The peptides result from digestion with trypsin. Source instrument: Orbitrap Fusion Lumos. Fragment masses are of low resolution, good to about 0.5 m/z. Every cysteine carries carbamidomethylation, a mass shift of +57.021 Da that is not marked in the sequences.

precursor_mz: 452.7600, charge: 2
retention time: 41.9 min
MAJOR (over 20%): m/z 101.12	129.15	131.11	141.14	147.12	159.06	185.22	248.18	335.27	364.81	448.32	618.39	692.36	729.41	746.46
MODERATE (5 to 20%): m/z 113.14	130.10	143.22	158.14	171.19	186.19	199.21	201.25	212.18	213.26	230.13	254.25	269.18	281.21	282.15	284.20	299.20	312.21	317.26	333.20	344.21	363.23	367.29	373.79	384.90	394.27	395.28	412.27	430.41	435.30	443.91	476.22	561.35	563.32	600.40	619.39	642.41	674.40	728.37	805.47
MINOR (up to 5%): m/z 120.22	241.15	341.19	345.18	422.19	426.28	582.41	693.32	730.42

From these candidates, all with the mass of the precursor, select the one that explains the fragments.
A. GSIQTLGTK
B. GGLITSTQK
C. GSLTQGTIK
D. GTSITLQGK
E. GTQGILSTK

E, i.e. GTQGILSTK.

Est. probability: 0.99
Fragment annotation:
m/z 129.15: y1-H2O
m/z 131.11: a2
m/z 141.14: b2-H2O
m/z 147.12: y1
m/z 159.06: b2
m/z 230.13: y2-H2O
m/z 248.18: y2
m/z 269.18: b3-H2O
m/z 281.21: y5^2+
m/z 317.26: y3-H2O
m/z 335.27: y3
m/z 344.21: b4
m/z 373.79: y7^2+
m/z 443.91: precursor-H2O^2+
m/z 448.32: y4
m/z 561.35: y5
m/z 600.40: y6-H2O
m/z 618.39: y6
m/z 619.39: y6 M+1
m/z 729.41: y7-NH3
m/z 746.46: y7